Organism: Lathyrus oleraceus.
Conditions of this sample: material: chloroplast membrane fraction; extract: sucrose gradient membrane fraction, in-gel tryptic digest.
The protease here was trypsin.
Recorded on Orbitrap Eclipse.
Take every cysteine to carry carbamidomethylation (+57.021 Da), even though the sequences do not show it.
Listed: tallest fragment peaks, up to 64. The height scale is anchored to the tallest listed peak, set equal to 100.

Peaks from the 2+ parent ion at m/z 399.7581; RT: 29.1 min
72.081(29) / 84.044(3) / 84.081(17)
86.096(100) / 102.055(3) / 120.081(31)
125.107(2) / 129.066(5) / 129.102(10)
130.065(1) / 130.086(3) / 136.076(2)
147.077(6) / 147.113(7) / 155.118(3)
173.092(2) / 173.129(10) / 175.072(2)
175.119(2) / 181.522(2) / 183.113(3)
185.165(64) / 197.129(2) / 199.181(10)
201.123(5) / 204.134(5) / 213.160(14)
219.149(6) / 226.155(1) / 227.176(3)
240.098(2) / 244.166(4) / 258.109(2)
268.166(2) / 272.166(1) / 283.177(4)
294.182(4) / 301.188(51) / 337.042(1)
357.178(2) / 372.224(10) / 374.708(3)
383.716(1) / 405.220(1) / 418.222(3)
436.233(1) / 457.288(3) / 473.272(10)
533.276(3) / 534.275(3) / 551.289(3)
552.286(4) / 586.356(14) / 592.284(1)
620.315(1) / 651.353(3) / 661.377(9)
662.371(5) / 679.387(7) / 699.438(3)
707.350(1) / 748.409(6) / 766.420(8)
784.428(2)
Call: VLITAPGK - 99%
Measured neutral mass: 797.502 Da
Labelled peaks: 72.081 -> imm(V), 84.081 -> imm(K-NH3), 86.096 -> imm(L/I), 129.102 -> y1-H2O, 130.086 -> y1-NH3, 147.113 -> y1, 173.092 -> internal TA, 185.165 -> a2, 199.181 -> internal LI-CO, 204.134 -> y2, 213.160 -> b2, 227.176 -> internal LI, 283.177 -> y3-H2O, 301.188 -> y3, 372.224 -> y4, 473.272 -> y5, 586.356 -> y6, 699.438 -> y7